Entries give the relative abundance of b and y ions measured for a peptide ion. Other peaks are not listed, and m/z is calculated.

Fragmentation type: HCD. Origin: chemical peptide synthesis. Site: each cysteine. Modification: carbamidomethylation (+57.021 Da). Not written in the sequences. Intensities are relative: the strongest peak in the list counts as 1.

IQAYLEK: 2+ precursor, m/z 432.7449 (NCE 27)
[
147.113, 0.07 y1
242.150, 0.26 b2
276.155, 0.13 y2
313.187, 0.04 b3
376.203, 0.03 y6^2+
389.239, 0.13 y3
476.250, 0.02 b4
552.303, 0.12 y4
623.340, 1.00 y5
751.398, 0.52 y6
]

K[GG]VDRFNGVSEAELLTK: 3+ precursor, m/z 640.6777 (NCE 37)
[
147.113, 0.46 y1
248.160, 1.00 y2
307.174, 0.04 b4^2+
342.214, 0.05 b2
361.245, 0.55 y3
380.709, 0.05 b5^2+
437.730, 0.38 b6^2+
457.241, 0.10 b3
466.241, 0.33 b7^2+
474.329, 0.39 y4
515.775, 0.08 b8^2+
559.291, 0.08 b9^2+
603.371, 0.22 y5
613.342, 0.14 b4
623.812, 0.08 b10^2+
659.331, 0.07 b11^2+
674.408, 0.51 y6
760.410, 0.14 b5
789.910, 0.11 y14^2+
803.451, 0.19 y7
839.444, 0.08 y15^2+
874.453, 0.48 b6
887.460, 0.03 b15^2+
890.483, 0.75 y8
931.474, 0.70 b7
989.551, 0.05 y9
1030.543, 0.16 b8
1046.573, 0.04 y10
1117.575, 0.06 b9
1246.617, 0.02 b10
1317.655, 0.04 b11
1446.697, 0.05 b12
]

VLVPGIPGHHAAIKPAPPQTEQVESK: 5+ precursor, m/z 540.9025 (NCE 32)
[
147.113, 0.05 y1
213.160, 1.00 b2
234.145, 0.22 y2
312.228, 0.17 b3
360.210, 0.04 b11^3+
363.187, 0.10 y3
410.706, 0.02 y7^2+
462.256, 0.16 y4
466.302, 0.11 b5
504.293, 0.02 b10^2+
520.312, 0.02 b16^3+
523.262, 0.04 y9^2+
539.811, 0.06 b11^2+
571.788, 0.39 y10^2+
579.386, 0.02 b6
590.314, 0.20 y5
610.995, 0.05 y17^3+
655.833, 0.03 y12^2+
656.681, 0.02 y18^3+
708.039, 0.19 y20^3+
719.357, 0.11 y6
719.880, 0.02 y13^2+
745.734, 0.02 y21^3+
764.741, 0.04 y22^3+
776.422, 0.01 y14^2+
797.092, 0.04 y23^3+
811.941, 0.02 y15^2+
820.405, 0.25 y7
847.460, 0.04 y16^2+
915.989, 0.02 y17^2+
948.463, 0.03 y8
1045.516, 0.10 y9
1061.556, 0.02 y20^2+
1142.569, 0.05 y10
1213.606, 0.01 y11
1310.659, 0.03 y12
]

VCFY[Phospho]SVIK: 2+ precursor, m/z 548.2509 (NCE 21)
[
147.113, 0.05 y1
260.106, 0.52 b2
260.197, 0.02 y2
407.175, 0.03 b3
418.701, 0.01 y6^2+
446.297, 0.02 y4
498.717, 0.64 y7^2+
650.204, 0.01 b4
689.327, 0.14 y5
836.395, 1.00 y6
949.389, 0.02 b7
996.426, 0.12 y7
]

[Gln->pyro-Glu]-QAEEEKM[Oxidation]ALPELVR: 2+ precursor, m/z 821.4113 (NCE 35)
[
175.119, 0.23 y1
183.076, 0.08 b2
274.187, 0.06 y2
312.119, 0.24 b3
387.271, 0.16 y3
441.162, 0.18 b4
516.314, 0.04 y4
536.813, 0.09 y9^2+
570.204, 0.06 b5
601.334, 0.02 y10^2+
613.367, 1.00 y5
665.855, 0.01 y11^2+
726.451, 0.26 y6
797.488, 0.49 y7
845.335, 0.03 b7
916.372, 0.03 b8
944.523, 0.16 y8
1029.456, 0.02 b9
1072.618, 0.04 y9
1201.661, 0.02 y10
]

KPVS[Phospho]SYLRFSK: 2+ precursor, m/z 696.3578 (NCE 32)
[
147.113, 0.65 y1
226.155, 0.95 b2
234.145, 0.23 y2
325.223, 0.54 b3
381.213, 0.18 y3
537.314, 0.23 y4
623.305, 0.37 b10^2+
632.310, 1.00 y10^2+
650.398, 0.25 y5
813.462, 0.30 y6
900.494, 0.53 y7
1067.492, 0.40 y8
1263.613, 0.23 y10
]

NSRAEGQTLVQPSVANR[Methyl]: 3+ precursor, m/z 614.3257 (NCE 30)
[
189.135, 0.03 y1
303.178, 0.01 y2
329.188, 0.15 y6^2+
358.183, 0.01 b3
372.175, 0.02 b7^2+
374.215, 0.06 y3
422.699, 0.11 b8^2+
473.283, 0.03 y4
479.241, 0.05 b9^2+
528.775, 0.02 b10^2+
558.263, 0.03 b5
560.315, 0.08 y5
615.284, 0.02 b6
657.368, 1.00 y6
743.343, 0.08 b7
785.426, 0.25 y7
844.391, 0.22 b8
884.495, 0.14 y8
957.475, 0.24 b9
1056.543, 0.14 b10
1184.602, 0.07 b11
]

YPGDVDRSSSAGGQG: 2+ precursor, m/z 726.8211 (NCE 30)
[
204.098, 0.15 y2
261.119, 0.21 y3
318.141, 0.15 y4
389.178, 0.04 y5
433.172, 0.12 b4
476.210, 0.03 y6
532.240, 0.04 b5
532.736, 0.03 b10^2+
568.252, 0.05 y12^2+
596.763, 0.06 y13^2+
625.276, 0.05 b13^2+
645.289, 1.00 y14^2+
647.267, 0.04 b6
650.274, 0.05 y8
689.305, 0.28 b14^2+
803.368, 0.04 b7
806.375, 0.07 y9
890.400, 0.03 b8
921.402, 0.14 y10
977.432, 0.05 b9
1020.470, 0.13 y11
1064.464, 0.05 b10
1135.497, 0.20 y12
1192.519, 0.53 y13
1249.544, 0.16 b13
1289.572, 0.10 y14
]